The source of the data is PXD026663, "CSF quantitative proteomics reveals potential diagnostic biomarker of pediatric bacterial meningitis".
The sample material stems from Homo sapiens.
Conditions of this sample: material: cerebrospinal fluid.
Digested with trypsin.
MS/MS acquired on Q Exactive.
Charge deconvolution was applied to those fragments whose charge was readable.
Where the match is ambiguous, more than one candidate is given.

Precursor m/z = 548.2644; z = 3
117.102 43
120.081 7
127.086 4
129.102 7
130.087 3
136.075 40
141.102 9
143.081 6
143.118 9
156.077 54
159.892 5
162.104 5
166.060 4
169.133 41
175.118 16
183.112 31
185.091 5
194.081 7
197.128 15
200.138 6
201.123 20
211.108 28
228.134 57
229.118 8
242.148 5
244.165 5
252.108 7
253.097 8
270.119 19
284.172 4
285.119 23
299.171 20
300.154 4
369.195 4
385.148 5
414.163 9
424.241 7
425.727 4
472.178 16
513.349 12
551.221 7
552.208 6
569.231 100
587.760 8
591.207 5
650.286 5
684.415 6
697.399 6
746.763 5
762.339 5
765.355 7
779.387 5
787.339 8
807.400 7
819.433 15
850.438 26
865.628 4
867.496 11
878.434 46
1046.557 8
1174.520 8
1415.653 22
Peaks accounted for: no ion series assigned
Assignment: unknown
Observed mass: 1641.771 Da